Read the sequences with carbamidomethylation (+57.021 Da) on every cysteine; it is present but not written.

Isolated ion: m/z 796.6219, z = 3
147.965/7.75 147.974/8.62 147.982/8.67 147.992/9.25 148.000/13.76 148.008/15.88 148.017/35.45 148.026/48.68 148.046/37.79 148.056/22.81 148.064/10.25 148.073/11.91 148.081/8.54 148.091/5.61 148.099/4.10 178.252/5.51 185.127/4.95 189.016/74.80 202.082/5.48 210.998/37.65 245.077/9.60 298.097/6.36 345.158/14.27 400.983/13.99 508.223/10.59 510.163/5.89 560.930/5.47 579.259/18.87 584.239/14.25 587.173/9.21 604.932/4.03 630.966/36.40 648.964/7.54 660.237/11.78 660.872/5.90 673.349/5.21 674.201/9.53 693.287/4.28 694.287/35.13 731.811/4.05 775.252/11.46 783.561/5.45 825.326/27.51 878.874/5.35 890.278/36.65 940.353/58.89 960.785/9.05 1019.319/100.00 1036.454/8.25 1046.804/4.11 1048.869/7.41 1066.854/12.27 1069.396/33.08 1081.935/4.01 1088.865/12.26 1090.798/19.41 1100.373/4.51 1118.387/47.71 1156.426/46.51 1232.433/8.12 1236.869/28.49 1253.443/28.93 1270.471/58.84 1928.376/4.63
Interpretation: HCECSTDEVNSEDMDAYCR(+10) (99%)
Mods: a heavy SILAC label on R19 | Molecular formula: C84[13C]6H136N24[15N]4O40S4 | Error: +0.2 ppm | Matched intensity: 51% | Backbone bonds with an ion: 16 of 18 | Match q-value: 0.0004 | Residues whose order the peaks leave open: H1-C2, E3-C4
Peak assignments:
y1+	185.13
internal NS	202.08
internal DE	245.08
b2+	298.10
y2+	345.16
y3+	508.22
b8++	510.16
y4+	579.26
b4+	587.17
b11++	660.24
b5+	674.20
y5+	694.29
b6+	775.25
y6+	825.33
b7+	890.28
y7+	940.35
b8+	1019.32
y8+	1069.40
b9-H2O+	1100.37
b9+	1118.39
y9+	1156.43
b10+	1232.43
y10-NH3+	1253.44
y10+	1270.47

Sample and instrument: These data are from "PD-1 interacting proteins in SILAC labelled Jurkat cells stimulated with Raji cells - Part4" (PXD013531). Taxon: Homo sapiens. Sample conditions: strain: Jurkat T cells with heavy-labelled Raji B cells; material: PD-1-OST affinity-purified complexes from cell lysate; extract: Strep-Tactin affinity purification. The peptides result from digestion with trypsin. Recorded on Orbitrap Fusion Lumos. Fragment peaks have been charge-reduced to 1+ wherever their charge could be determined.